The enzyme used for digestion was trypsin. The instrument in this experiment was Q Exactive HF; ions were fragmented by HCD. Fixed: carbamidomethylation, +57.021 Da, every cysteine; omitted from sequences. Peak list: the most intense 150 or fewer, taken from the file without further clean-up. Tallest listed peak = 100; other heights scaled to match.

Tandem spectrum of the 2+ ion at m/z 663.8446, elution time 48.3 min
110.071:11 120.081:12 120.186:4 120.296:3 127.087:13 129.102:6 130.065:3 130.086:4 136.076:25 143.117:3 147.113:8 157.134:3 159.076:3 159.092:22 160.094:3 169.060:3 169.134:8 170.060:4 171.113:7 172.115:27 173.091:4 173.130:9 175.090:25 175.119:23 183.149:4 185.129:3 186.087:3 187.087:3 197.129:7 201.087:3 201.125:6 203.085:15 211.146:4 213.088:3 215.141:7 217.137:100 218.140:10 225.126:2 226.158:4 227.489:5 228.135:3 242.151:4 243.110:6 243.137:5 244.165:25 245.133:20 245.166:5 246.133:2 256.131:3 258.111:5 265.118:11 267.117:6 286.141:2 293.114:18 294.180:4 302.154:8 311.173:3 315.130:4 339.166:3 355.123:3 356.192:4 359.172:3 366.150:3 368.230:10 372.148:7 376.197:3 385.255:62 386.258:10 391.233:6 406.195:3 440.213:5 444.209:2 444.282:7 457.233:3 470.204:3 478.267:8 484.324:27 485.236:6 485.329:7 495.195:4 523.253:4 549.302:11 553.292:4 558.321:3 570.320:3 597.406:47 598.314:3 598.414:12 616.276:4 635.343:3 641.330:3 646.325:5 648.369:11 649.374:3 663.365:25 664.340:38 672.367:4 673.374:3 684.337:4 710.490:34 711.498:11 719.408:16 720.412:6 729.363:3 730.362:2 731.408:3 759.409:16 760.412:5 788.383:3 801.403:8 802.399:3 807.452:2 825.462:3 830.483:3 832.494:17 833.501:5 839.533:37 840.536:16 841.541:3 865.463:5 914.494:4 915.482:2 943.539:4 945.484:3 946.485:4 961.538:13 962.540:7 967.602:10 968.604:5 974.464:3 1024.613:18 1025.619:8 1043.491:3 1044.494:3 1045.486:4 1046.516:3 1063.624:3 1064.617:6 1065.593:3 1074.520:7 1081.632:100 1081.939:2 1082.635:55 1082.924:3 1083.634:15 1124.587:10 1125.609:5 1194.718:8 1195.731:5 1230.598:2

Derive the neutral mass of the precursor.
It is 1325.675 Da, since (m/z − 1.00728) × 2 gives that value.

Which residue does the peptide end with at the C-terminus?
K, lysine.

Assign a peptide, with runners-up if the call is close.
AMYELAVASFPK
Posterior probability: 99%

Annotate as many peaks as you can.
120.081: imm(F); 129.102: y1-18; 130.086: y1-17; 136.076: imm(Y); 147.113: y1; 175.090: a2; 203.085: b2; 244.165: y2; 366.150: b3; 391.233: y3; 478.267: y4; 495.195: b4; 549.302: y5; 648.369: y6; 649.374: y6 13C; 719.408: y7; 720.412: y7 13C; 832.494: y8; 833.501: y8 13C; 961.538: y9; 962.540: y9 13C; 1124.587: y10